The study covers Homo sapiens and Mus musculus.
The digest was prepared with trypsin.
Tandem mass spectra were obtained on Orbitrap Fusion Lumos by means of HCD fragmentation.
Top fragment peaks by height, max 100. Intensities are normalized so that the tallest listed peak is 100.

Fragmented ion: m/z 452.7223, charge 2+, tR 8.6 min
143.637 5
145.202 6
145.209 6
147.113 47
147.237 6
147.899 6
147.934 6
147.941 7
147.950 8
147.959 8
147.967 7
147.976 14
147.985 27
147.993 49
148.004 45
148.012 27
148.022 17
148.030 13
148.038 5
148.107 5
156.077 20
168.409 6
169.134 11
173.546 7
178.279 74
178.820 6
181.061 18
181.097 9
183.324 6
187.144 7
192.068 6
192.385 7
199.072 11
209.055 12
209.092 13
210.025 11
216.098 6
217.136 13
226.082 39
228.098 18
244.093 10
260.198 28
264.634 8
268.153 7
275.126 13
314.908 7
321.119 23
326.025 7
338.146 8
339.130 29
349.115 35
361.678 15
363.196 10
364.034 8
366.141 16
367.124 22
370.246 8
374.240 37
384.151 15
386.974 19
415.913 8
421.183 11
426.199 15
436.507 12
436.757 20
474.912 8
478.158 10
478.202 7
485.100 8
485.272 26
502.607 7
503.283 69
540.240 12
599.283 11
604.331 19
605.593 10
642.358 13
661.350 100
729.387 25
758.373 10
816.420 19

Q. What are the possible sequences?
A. ENGTENLK (99%)

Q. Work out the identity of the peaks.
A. 147.113 [y1]; 216.098 [a2]; 226.082 [b2-H2O]; 244.093 [b2]; 260.198 [y2]; 374.240 [y3]; 384.151 [b4-H2O]; 485.272 [y4-H2O]; 503.283 [y4]; 604.331 [y5]; 661.350 [y6]; 758.373 [y7-NH3]

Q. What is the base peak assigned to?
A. That peak, m/z 661.350, is y6: the last 6 residues (GTENLK), charge 1+.

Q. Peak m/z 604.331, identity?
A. That's y5 at m/z 604.331, in other words the last 5 residues (TENLK), charge 1+.